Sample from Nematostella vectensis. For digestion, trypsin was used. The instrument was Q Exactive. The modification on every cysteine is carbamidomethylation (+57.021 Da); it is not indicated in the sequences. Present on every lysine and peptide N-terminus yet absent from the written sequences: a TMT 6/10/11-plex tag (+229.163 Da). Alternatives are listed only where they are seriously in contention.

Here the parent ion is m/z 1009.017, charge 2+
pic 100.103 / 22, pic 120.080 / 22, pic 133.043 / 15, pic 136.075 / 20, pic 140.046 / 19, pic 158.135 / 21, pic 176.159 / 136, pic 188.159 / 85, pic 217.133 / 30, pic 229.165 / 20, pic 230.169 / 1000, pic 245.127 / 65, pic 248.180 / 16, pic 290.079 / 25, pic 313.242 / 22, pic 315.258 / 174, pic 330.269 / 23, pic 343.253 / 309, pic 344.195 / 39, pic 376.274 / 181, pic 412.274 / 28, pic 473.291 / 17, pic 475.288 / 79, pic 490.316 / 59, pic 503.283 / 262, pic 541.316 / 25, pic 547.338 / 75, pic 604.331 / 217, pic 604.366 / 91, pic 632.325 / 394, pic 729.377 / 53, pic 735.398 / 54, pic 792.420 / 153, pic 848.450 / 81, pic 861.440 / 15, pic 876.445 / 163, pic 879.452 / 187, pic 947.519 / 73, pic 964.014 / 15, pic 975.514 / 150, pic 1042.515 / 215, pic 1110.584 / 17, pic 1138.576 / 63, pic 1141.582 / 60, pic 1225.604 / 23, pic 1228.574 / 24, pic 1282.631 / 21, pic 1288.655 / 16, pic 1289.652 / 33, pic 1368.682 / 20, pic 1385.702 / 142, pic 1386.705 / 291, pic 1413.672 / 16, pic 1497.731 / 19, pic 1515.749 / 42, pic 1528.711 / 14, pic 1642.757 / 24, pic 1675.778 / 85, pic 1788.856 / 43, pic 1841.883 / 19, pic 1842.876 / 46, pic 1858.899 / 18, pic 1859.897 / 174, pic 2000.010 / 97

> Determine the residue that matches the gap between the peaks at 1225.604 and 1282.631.
The separation is 57.027, consistent with glycine (G) at residue mass 57.021.

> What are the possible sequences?
- LCEPFVYSGMGGNK: confident

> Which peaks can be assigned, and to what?
120.080  imm(F)
133.043  imm(C(cam))
136.075  imm(Y)
217.133  int PF-CO
230.169  whole tag
245.127  int PF
290.079  int CE
315.258  a1+
343.253  b1+
344.195  int PFV
376.274  y1+
473.291  y2-NH3+
475.288  a2+
490.316  y2+
503.283  b2+
547.338  y3+
604.331  a3+
632.325  b3+
729.377  b4+
735.398  y5+
792.420  y6+
848.450  a5+
861.440  y7-H2O+
876.445  b5+
879.452  y7+
947.519  a6+
975.514  b6+
1042.515  y8+
1110.584  a7+
1138.576  b7+
1141.582  y9+
1225.604  b8+
1282.631  b9+
1288.655  y10+
1368.682  y11-NH3+
1385.702  y11+
1413.672  b10+
1497.731  y12-NH3+

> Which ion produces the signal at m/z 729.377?
What appears at m/z 729.377 is b4+, namely the first 4 residues (LCEP), charge 1+.

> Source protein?
BPTI/Kunitz inhibitor domain-containing protein (NEMVEDRAFT_v1g49454, A7SCV2), residues 26 to 39.